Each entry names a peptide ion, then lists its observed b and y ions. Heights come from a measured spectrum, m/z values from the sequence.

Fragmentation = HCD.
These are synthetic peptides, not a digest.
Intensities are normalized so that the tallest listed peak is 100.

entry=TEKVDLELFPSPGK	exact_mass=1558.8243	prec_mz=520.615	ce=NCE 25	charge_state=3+
MZ,rel. int.,assignment
231.098,3,b2
243.140,25,y5(2+)
301.187,24,y3
316.674,14,y6(2+)
343.690,1,b6(2+)
373.216,1,y7(2+)
388.219,7,y4
408.211,12,b7(2+)
464.753,12,b8(2+)
485.272,100,y5
538.287,2,b9(2+)
573.288,4,b5
632.340,30,y6
665.374,3,y12(2+)
686.372,8,b6
745.424,15,y7
815.415,39,b7
874.467,2,y8
928.499,43,b8
1075.567,5,b9

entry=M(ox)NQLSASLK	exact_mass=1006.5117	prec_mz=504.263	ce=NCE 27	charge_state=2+
MZ,rel. int.,assignment
147.113,49,y1
260.197,16,y2
262.086,44,b2
347.229,53,y3
390.144,45,b3
418.266,35,y4
503.228,21,b4
505.298,100,y5
590.260,4,b5
618.382,82,y6
661.297,4,b6
746.441,47,y7
748.329,4,b7
860.484,23,y8

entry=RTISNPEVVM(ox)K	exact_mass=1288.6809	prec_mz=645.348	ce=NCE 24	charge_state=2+
MZ,rel. int.,assignment
147.113,19,y1
294.148,72,y2
335.188,3,b6(2+)
371.240,3,b3
393.217,45,y3
399.709,15,b7(2+)
449.243,33,b8(2+)
458.272,3,b4
492.285,29,y4
498.777,29,b9(2+)
572.315,39,b5
718.380,17,y6
798.410,58,b7
897.479,78,b8
996.547,100,b9
1133.587,6,y10
1143.583,35,b10

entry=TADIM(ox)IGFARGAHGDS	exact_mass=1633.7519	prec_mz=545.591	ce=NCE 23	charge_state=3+
MZ,rel. int.,assignment
173.092,40,b2
288.119,15,b3
401.203,3,b4
415.157,2,y4
459.215,2,y9(2+)
487.726,9,y10(2+)
544.268,9,y11(2+)
548.238,2,b5
617.785,27,y12(2+)
674.327,16,y13(2+)
731.841,100,y14(2+)
767.359,11,y15(2+)
974.444,1,y10

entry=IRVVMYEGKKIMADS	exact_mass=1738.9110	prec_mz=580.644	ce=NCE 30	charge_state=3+
MZ,rel. int.,assignment
106.050,62,y1
221.077,58,y2
234.668,4,b4(2+)
270.192,7,b2
292.114,10,y3
300.189,5,b5(2+)
369.261,7,b3
381.720,5,b6(2+)
396.718,4,y7(2+)
423.154,5,y4
425.229,44,y8(2+)
446.241,5,b7(2+)
468.329,52,b4
489.750,8,y9(2+)
571.282,10,y10(2+)
599.370,100,b5
602.847,21,b10(2+)
659.389,33,b11(2+)
664.333,15,y6
724.909,34,b12(2+)
760.428,60,b13(2+)
762.433,58,b6
792.428,11,y7
817.941,51,b14(2+)
849.450,26,y8
891.476,42,b7
948.497,8,b8
978.492,11,y9
1076.592,7,b9

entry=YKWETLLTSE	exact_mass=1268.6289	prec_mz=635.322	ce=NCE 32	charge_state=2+
MZ,rel. int.,assignment
148.060,53,y1
235.092,100,y2
292.166,16,b2
336.140,25,y3
449.224,6,y4
478.245,7,b3
607.287,5,b4
708.335,7,b5
821.419,24,b6
934.503,16,b7
1035.551,7,b8

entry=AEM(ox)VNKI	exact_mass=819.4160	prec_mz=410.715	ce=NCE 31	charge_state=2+
MZ,rel. int.,assignment
132.102,35,y1
201.087,100,b2
260.197,50,y2
310.675,13,y5(2+)
348.122,40,b3
374.240,50,y3
473.308,40,y4
620.344,77,y5
749.386,15,y6

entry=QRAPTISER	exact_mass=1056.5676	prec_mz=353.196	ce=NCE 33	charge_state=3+
MZ,rel. int.,assignment
175.119,64,y1
178.606,3,b3(2+)
196.100,1,y3(2+)
227.132,1,b4(2+)
285.167,17,b2
304.162,11,y2
356.204,37,b3
391.194,100,y3
453.257,2,b4
504.278,30,y4
554.305,24,b5
605.325,8,y5
702.378,2,y6

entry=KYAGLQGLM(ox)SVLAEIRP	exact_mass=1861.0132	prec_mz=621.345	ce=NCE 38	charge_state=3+
MZ,rel. int.,assignment
116.071,7,y1
272.172,9,y2
292.166,3,b2
331.187,3,b6(2+)
359.698,7,b7(2+)
363.203,5,b3
385.256,41,y3
416.240,2,b8(2+)
420.224,4,b4
489.758,3,b9(2+)
514.298,23,y4
533.308,14,b5
585.336,68,y5
661.367,10,b6
698.420,100,y6
718.388,30,b7
797.488,11,y7
831.472,23,b8
884.520,30,y8
978.508,3,b9
1031.555,4,y9
1065.540,5,b10
1164.608,2,b11

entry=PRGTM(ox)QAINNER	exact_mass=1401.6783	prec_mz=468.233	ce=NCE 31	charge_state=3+
MZ,rel. int.,assignment
175.119,14,y1
206.619,2,b4(2+)
254.161,3,b2
280.136,15,b5(2+)
304.162,5,y2
323.169,3,y5(2+)
344.166,32,b6(2+)
379.684,15,b7(2+)
412.230,11,b4
418.204,13,y3
436.226,2,b8(2+)
532.247,98,y4
559.266,25,b5
645.331,100,y5
687.324,18,b6
716.369,28,y6
758.361,19,b7
844.427,7,y7
871.445,1,b8

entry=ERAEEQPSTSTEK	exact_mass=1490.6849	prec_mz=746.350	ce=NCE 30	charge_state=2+
MZ,rel. int.,assignment
147.113,52,y1
276.155,28,y2
286.151,10,b2
377.203,26,y3
464.235,27,y4
486.231,16,b4
565.283,20,y5
615.273,37,b5
681.828,52,y12(2+)
743.332,100,b6
749.368,72,y7
877.426,12,y8
927.417,18,b8
1006.469,12,y9
1028.464,25,b9
1115.496,16,b10
1206.548,18,y11
1216.544,17,b11
1345.587,43,b12

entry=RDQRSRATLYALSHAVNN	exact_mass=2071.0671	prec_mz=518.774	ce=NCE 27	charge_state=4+
MZ,rel. int.,assignment
133.061,14,y1
247.104,7,y2
272.135,100,b2
416.558,5,b10(3+)
440.237,7,b11(3+)
477.932,5,b12(3+)
486.260,41,b8(2+)
506.943,16,b13(3+)
552.629,25,b14(3+)
576.308,39,b15(3+)
600.987,48,y16(3+)
609.331,16,b16(3+)
647.345,14,b17(3+)
659.852,2,b11(2+)
716.394,2,b12(2+)
759.910,5,b13(2+)

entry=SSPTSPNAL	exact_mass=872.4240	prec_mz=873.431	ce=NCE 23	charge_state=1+
MZ,rel. int.,assignment
414.235,100,y4
460.204,6,b5
501.267,17,y5
557.257,1,b6
671.299,5,b7
699.367,82,y7
742.337,26,b8
786.399,1,y8

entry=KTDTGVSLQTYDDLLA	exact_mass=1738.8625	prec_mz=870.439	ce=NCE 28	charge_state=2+
MZ,rel. int.,assignment
203.139,70,y2
316.223,7,y3
345.177,10,b3
446.225,7,b4
503.246,10,b5
516.272,17,b10(2+)
602.314,100,b6
655.317,10,b12(2+)
689.346,27,b7
712.831,77,b13(2+)
769.373,30,b14(2+)
802.430,43,b8
825.915,13,b15(2+)
930.489,63,b9
1031.537,33,b10
1194.600,13,b11
1309.627,10,b12
1424.654,33,b13
1537.738,13,b14